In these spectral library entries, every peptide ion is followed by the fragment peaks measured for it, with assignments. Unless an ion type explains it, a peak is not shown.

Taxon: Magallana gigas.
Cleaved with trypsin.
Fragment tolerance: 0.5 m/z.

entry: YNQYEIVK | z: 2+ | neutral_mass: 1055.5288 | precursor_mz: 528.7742
| m/e | int | assignment |
| :--- | :--- | :--- |
| 246.18 | 8.6 | y2 |
| 261.11 | 11.6 | b2-NH3 |
| 278.14 | 23.1 | b2 |
| 359.33 | 10.5 | y3 |
| 390.45 | 10.3 | y6++ |
| 406.24 | 12.3 | b3 |
| 447.44 | 8.3 | y7++ |
| 488.29 | 15.4 | y4 |
| 519.46 | 100.0 | prec-H2O++ |
| 651.37 | 46.8 | y5 |
| 652.38 | 12.8 | y5 isotope |
| 698.19 | 15.2 | b5 |
| 779.42 | 84.0 | y6 |
| 780.38 | 30.0 | y6 isotope |
| 893.42 | 20.8 | y7 or b7-NH3 |
| 910.45 | 8.7 | b7 |
How sure: 90%

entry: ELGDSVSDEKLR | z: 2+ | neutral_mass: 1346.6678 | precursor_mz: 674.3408
| m/e | int | assignment |
| :--- | :--- | :--- |
| 397.18 | 3.4 | b4-H2O |
| 416.35 | 2.4 | y3 |
| 467.37 | 8.5 | y8++ |
| 484.11 | 2.6 | b5-H2O |
| 545.30 | 7.5 | y4 |
| 546.29 | 1.3 | y4 isotope |
| 553.37 | 11.5 | y10++ |
| 583.23 | 1.6 | b6-H2O |
| 609.89 | 5.0 | y11++ |
| 665.48 | 100.0 | prec-H2O++ |
| 747.36 | 16.0 | y6 |
| 748.36 | 5.8 | y6 isotope |
| 803.25 | 2.3 | b8 |
| 846.40 | 3.9 | y7 |
| 847.36 | 1.2 | y7 isotope |
| 933.44 | 6.5 | y8 |
| 934.48 | 3.7 | y8 isotope |
| 1105.51 | 3.5 | y10 |
| 1106.61 | 2.1 | y10 isotope |
How sure: 99%

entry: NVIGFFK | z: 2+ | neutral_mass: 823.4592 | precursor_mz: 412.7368
| m/e | int | assignment |
| :--- | :--- | :--- |
| 186.07 | 22.6 | a2 |
| 214.11 | 24.9 | b2 |
| 327.25 | 6.1 | b3 |
| 498.26 | 13.1 | y4 |
| 499.26 | 2.4 | y4 isotope |
| 611.36 | 100.0 | y5 |
| 612.34 | 17.1 | y5 isotope |
How sure: 98%

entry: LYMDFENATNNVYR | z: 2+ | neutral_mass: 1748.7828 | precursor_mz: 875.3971
| m/e | int | assignment |
| :--- | :--- | :--- |
| 338.19 | 30.9 | y2 |
| 551.24 | 38.1 | y4 |
| 665.31 | 47.0 | y5 |
| 737.47 | 43.7 | y12++ |
| 766.36 | 100.0 | y6 |
| 767.38 | 34.1 | y6 isotope |
| 799.33 | 18.5 | b6 |
| 837.39 | 48.5 | y7 |
| 838.44 | 16.9 | y7 isotope |
| 866.19 | 33.7 | prec-H2O++ |
| 934.40 | 25.5 | y8-NH3 |
| 951.39 | 67.6 | y8 |
| 952.42 | 33.3 | y8 isotope |
| 967.37 | 22.0 | b8-NH3 |
| 984.33 | 32.1 | b8 |
| 985.28 | 19.0 | b8 isotope |
| 1080.42 | 56.2 | y9 |
| 1081.46 | 29.0 | y9 isotope |
| 1199.44 | 18.9 | b10 |
| 1227.50 | 28.4 | y10 |
| 1342.54 | 28.3 | y11 |
| 1343.60 | 17.9 | y11 isotope |
| 1412.49 | 22.0 | b12 |
How sure: 99%